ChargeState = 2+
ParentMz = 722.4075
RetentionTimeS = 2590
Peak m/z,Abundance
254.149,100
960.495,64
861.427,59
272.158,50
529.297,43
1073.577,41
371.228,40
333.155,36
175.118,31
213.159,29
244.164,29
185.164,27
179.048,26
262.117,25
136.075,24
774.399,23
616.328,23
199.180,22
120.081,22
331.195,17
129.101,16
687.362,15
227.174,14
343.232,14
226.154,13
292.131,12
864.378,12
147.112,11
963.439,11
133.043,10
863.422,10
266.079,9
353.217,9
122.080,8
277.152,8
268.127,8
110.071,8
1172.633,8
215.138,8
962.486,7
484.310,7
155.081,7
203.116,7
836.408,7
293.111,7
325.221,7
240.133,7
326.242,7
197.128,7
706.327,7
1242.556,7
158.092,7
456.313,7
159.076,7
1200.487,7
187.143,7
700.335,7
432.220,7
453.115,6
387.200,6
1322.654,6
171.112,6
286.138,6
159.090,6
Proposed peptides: {"LGTVIRK[Carbamyl]WNGEK": 0.35, "other": 0.65}
Fragment assignments: [(129.101, "y1-H2O"), (147.112, "y1"), (159.090, "Imm-W"), (171.112, "b2"), (244.164, "a3"), (254.149, "b3-H2O"), (272.158, "b3"), (343.232, "a4"), (353.217, "b4-H2O"), (371.228, "b4"), (456.313, "a5"), (484.310, "b5"), (960.495, "y7"), (1073.577, "y8"), (1172.633, "y9")]

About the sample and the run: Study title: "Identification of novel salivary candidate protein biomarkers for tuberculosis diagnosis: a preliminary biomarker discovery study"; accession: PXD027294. The sample derives from Homo sapiens. Experimental condition: material: saliva. The proteins underwent trypsin digestion. The spectra come from Q Exactive, and fragmentation was by HCD.